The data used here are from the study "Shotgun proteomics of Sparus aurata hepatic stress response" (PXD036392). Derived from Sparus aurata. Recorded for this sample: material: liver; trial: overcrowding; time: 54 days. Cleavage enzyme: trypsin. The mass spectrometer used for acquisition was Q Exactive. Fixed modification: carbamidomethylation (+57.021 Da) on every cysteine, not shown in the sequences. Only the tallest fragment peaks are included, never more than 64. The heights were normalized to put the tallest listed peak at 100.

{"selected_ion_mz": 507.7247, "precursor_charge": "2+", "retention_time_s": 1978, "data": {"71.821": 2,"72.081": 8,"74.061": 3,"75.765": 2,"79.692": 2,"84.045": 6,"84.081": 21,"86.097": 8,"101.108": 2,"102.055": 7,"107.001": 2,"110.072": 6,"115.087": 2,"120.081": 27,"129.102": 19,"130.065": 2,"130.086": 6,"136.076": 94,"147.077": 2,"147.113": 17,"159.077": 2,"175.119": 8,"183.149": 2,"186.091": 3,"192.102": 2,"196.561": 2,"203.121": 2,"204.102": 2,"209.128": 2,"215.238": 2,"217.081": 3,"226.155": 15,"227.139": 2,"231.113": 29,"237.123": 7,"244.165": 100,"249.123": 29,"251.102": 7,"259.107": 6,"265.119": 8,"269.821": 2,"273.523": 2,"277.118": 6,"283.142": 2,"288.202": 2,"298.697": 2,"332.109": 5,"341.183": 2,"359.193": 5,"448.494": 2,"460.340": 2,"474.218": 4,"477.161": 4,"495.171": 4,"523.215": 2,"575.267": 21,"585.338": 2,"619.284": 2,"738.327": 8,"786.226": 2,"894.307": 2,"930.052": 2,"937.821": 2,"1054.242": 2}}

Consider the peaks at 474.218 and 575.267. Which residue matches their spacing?
The difference is 101.049, which corresponds to threonine (T), residue mass 101.048.

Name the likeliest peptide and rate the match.
EFYTDDPK (99%)

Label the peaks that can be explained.
244.165,y2+
136.076,immonium Y
249.123,a2+
120.081,immonium F
84.081,immonium K-NH3
575.267,y5+
129.102,y1-H2O+
147.113,y1+
226.155,y2-H2O+
265.119,internal YT
738.327,y6+
102.055,a1+
237.123,internal YT-CO
84.045,immonium E-H2O
259.107,b2-H2O+
130.086,y1-NH3+
277.118,b2+
332.109,internal TDD
359.193,y3+
495.171,internal YTDD
474.218,y4+
217.081,internal TD
74.061,immonium T
101.108,immonium K
341.183,y3-H2O+
227.139,y2-NH3+
523.215,b4-H2O+

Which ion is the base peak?
m/z 244.165 is y2+: the last 2 residues (PK), charge 1+.

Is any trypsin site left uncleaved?
No missed sites.